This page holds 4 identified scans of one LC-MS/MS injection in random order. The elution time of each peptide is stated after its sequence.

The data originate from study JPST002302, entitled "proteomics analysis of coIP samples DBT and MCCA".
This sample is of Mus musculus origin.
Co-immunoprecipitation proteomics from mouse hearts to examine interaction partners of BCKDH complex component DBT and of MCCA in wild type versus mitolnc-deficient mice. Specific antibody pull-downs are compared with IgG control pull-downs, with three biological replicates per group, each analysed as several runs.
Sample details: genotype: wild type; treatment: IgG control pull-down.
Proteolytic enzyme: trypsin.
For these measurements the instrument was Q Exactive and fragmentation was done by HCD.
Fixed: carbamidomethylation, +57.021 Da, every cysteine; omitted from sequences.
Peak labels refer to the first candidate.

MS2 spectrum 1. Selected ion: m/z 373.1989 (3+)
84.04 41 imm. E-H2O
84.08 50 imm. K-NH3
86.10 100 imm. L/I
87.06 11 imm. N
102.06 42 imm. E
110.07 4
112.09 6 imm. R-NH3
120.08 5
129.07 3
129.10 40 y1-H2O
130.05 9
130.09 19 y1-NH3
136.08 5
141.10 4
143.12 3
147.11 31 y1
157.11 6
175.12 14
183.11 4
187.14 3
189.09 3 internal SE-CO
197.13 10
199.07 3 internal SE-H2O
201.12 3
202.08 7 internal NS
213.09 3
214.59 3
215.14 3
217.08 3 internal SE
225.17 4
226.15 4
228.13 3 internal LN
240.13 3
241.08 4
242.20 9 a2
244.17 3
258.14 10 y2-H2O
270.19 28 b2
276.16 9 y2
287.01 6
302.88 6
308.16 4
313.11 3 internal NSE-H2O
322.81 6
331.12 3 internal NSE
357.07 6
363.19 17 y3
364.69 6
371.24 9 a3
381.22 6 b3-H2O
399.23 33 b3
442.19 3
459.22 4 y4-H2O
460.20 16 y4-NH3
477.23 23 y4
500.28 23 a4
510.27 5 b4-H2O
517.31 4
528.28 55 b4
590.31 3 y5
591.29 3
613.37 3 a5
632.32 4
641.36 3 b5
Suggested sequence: RLEELNSEK, 99%
RT (min): 8.2

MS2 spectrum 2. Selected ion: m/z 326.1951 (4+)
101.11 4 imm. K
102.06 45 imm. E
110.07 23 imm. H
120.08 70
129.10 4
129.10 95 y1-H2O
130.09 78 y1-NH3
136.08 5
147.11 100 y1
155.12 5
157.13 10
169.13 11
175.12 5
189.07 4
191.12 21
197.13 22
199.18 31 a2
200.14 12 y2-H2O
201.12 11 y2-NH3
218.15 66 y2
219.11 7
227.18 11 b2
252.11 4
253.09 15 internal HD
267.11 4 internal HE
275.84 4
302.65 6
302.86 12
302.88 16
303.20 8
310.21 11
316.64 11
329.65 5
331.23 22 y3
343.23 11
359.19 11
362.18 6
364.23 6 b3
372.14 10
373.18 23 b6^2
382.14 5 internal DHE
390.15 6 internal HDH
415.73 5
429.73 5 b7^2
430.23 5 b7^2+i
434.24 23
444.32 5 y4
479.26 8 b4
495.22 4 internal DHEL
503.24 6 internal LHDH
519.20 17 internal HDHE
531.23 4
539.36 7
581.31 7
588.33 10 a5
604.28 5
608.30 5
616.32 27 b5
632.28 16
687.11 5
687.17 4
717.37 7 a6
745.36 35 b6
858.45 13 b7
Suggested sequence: LLHDHELLLAK, 99%
RT (min): 16.0

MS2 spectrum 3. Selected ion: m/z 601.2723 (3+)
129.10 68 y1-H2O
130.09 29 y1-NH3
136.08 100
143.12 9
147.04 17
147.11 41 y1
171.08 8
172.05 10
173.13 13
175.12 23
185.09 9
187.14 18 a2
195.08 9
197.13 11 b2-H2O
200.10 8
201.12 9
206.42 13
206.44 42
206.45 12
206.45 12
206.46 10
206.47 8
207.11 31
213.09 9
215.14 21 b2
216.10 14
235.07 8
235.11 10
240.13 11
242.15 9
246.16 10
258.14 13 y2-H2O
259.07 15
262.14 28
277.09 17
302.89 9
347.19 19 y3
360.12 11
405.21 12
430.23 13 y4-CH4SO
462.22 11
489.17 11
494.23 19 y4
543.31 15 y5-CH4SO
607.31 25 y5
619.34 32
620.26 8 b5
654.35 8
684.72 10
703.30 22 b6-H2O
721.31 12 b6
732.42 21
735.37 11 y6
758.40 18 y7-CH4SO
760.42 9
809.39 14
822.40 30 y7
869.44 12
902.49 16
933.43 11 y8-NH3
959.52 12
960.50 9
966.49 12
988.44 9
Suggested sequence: LTEM(ox)ETMQSQLM(ox)AEK, 99%
RT (min): 16.8

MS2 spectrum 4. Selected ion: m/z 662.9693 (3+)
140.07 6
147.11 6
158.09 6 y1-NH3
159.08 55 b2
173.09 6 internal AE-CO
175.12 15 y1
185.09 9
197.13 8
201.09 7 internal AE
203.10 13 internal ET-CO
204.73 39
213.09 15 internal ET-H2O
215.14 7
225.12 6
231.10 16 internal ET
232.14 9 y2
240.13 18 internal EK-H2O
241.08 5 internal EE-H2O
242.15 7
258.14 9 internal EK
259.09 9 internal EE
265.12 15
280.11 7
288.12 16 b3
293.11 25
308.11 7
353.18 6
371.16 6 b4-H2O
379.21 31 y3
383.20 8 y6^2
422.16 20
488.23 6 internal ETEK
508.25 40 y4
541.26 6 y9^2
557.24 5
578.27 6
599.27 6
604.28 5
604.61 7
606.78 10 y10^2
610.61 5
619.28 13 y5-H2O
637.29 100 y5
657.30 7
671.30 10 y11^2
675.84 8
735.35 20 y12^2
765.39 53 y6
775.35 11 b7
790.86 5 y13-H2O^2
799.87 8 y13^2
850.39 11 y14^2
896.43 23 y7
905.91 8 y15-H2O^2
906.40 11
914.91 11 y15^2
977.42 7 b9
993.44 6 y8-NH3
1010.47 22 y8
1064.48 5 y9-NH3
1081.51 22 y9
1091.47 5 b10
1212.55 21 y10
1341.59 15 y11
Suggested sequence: SAETEKEMANMKEEFGR, 99%
RT (min): 17.8